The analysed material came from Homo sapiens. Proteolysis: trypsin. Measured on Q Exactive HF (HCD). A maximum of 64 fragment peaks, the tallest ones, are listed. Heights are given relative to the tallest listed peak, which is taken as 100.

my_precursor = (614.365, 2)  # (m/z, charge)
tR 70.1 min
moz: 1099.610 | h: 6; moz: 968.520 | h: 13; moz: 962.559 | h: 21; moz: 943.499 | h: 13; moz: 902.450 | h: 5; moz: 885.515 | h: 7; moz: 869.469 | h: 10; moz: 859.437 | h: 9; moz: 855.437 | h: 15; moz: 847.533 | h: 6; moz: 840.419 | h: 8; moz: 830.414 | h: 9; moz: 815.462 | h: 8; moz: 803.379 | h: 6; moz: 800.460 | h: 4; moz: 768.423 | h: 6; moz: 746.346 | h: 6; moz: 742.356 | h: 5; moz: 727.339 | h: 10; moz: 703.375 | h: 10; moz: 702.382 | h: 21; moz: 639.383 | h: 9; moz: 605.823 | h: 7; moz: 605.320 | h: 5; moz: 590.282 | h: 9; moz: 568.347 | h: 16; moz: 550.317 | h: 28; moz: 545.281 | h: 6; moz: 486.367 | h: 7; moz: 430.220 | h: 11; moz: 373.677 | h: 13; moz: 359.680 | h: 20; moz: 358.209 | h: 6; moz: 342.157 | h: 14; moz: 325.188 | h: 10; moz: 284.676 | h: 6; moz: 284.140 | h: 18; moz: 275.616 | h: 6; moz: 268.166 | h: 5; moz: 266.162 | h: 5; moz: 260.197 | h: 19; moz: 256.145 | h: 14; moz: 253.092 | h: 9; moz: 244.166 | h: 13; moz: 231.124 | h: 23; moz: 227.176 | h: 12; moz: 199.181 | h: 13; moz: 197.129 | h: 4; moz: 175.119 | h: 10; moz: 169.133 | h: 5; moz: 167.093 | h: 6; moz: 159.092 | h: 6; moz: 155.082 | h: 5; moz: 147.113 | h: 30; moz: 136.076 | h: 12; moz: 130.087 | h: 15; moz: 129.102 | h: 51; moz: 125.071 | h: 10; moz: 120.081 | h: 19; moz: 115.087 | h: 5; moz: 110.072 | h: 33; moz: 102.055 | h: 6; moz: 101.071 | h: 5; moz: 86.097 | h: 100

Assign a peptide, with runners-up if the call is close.
KHDFVDLIIK - 90%

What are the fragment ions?
ion	m/z
L/I immonium	86.10
H immonium	110.07
F immonium	120.08
y1-H2O	129.10
y1-NH3	130.09
y1	147.11
y2	260.20
b2	266.16
y4	486.37
y9++	550.32
b6	742.36
y7	847.53
b7	855.44
y8	962.56
b8	968.52
y9	1099.61

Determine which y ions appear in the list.
y1, y2, y4, y7, y8 and y9.